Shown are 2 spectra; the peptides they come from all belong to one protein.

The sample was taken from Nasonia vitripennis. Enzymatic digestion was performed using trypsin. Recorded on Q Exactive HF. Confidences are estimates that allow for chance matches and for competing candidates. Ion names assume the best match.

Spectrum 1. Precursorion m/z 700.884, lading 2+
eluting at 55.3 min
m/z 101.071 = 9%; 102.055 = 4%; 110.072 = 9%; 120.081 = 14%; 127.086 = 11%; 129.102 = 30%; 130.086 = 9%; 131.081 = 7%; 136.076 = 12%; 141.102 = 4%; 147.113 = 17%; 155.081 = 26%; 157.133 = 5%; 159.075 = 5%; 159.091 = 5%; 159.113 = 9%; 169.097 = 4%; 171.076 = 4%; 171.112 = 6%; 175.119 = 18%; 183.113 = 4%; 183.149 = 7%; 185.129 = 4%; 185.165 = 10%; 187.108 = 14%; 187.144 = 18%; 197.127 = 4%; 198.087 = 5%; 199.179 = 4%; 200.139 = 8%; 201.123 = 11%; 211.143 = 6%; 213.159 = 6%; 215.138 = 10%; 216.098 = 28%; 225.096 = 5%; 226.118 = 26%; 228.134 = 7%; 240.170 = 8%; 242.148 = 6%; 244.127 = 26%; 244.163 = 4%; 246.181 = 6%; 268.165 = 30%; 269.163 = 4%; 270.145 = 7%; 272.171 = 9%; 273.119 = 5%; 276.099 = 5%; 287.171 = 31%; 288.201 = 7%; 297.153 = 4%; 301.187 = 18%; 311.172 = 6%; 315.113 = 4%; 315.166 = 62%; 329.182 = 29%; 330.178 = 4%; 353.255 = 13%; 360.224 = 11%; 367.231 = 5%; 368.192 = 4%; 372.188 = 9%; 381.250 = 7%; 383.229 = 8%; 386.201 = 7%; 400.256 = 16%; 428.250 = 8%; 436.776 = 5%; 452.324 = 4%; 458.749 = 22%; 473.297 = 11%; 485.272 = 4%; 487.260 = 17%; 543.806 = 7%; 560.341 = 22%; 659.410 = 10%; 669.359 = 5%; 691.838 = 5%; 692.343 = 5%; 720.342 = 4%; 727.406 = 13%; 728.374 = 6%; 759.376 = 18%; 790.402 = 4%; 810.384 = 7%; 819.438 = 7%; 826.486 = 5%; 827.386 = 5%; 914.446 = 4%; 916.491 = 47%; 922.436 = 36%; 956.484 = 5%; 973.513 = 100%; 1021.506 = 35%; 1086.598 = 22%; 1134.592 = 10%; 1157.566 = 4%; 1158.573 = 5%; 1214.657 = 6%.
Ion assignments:
  147.113 y1
  246.181 y2
  360.224 y3
  560.341 y5
  659.410 y6
  819.438 y7
  916.491 y8
  458.749 y8++
  973.513 y9
  487.260 y9++
  1086.598 y10
  543.806 y10++
  1214.657 y12
  187.108 b2
  244.127 b3
  315.166 b4
  428.250 b5
  485.272 b6
  129.102 y1-H2O
  130.086 y1-NH3
  956.484 y9-NH3
  169.097 b2-H2O
  226.118 b3-H2O
  297.153 b4-H2O
  159.113 a2
  287.171 a4
  400.256 a5
  198.087 int. SGA-H2O
  216.098 int. SGA
  242.148 int. GAI
  315.113 int. GPC(+57.02)
  329.182 int. SGAI
Interpretation: VSGAIGPC(+57.02)VSLNVK, probability 0.99
Probably co-isolated: GPLIVYGNDQGIR, 2+, precursor 701.38. Ions: b2 155.081, y1 175.119, b3 268.165, y2 288.201, b4 381.250, y7 759.376, y8 922.436, y9 1021.506, y10 1134.592

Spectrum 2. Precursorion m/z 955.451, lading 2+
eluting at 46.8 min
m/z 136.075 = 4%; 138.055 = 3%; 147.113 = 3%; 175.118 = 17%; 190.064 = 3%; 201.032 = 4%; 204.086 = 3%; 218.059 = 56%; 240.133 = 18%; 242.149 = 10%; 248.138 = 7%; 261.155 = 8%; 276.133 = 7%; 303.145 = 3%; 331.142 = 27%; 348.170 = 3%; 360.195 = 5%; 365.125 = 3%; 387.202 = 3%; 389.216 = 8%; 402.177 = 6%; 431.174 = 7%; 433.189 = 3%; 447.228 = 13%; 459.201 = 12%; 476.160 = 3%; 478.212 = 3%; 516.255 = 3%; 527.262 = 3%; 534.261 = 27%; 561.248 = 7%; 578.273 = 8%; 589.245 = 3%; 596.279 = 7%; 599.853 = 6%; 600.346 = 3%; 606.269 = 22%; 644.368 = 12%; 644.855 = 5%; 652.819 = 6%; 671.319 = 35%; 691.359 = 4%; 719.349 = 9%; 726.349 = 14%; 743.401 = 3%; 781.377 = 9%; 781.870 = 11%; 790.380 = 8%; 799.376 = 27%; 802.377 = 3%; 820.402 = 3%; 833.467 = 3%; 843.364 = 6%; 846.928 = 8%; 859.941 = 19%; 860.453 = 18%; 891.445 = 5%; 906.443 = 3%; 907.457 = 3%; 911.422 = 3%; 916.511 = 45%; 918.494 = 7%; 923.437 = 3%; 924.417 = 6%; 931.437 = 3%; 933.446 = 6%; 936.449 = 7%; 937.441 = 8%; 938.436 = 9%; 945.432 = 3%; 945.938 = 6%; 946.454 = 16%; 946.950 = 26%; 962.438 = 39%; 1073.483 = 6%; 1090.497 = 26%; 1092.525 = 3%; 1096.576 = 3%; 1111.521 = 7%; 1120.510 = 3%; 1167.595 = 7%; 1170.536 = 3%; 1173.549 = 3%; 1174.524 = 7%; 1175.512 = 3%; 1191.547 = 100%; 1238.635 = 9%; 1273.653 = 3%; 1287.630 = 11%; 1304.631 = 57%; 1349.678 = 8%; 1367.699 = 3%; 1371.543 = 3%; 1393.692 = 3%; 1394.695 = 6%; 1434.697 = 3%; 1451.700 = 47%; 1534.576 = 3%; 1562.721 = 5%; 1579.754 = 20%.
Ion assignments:
  175.118 y1
  360.195 y3
  447.228 y4
  534.261 y5
  671.319 y6
  799.376 y7
  962.438 y8
  1090.497 y9
  1191.547 y10
  596.279 y10++
  1304.631 y11
  652.819 y11++
  1451.700 y12
  726.349 y12++
  1579.754 y13
  790.380 y13++
  846.928 y14++
  218.059 b2
  331.142 b3
  459.201 b4
  606.269 b5
  719.349 b6
  820.402 b7
  1111.521 b9
  516.255 y5-H2O
  1174.524 y10-NH3
  1562.721 y13-NH3
  781.870 y13-NH3++
  589.245 b5-NH3
  931.437 b8-NH3
  190.064 a2
  303.145 a3
  578.273 a5
  691.359 a6
  242.149 int. IQ
  248.138 int. QF-CO
  276.133 int. QF
  389.216 int. IQF
  402.177 int. C(+57.02)IQ
  136.075 immonium Y
Interpretation: GC(+57.02)IQFITQYQHSSGQR, probability 0.99

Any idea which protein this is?
Protein transport protein SEC23 (100114786, A0A7M7GDQ9).

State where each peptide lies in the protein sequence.
VSGAIGPCVSLNVK (418-431), GCIQFITQYQHSSGQR (479-494).

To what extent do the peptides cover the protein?
Of the 773 residues in the protein, the peptides cover 30, or 4%.